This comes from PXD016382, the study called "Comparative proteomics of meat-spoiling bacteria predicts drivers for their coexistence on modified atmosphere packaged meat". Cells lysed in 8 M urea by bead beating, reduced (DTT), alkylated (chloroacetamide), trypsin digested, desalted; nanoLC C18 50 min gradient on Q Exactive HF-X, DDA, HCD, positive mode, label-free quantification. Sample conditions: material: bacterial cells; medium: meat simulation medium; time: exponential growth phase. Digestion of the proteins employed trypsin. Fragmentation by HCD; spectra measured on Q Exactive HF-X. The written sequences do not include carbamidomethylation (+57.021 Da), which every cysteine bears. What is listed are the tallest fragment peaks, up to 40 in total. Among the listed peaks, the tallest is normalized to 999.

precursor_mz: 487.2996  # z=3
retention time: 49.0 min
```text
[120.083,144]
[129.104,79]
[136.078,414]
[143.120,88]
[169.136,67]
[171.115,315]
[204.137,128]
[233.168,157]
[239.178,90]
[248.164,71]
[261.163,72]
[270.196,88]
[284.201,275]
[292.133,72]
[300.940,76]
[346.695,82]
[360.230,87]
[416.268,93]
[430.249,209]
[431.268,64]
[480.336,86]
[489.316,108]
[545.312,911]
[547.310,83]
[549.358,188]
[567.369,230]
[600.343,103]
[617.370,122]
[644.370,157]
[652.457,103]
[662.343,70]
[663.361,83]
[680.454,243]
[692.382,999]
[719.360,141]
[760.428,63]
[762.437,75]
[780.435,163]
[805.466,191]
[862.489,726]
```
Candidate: RLPLSLYQIQTK
Assignment confidence: secure
PTMs: none
Error: +14.4 ppm
Backbone bonds with an ion: 6 of 11
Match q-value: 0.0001
Observed mass: 1458.877 Da
Ions assigned: 129.104 (y1-H2O), 136.078 (imm(Y)), 248.164 (y2), 270.196 (b2), 480.336 (b4), 549.358 (b5-H2O), 567.369 (b5), 600.343 (y5-NH3), 617.370 (y5), 652.457 (a6), 680.454 (b6), 780.435 (y6)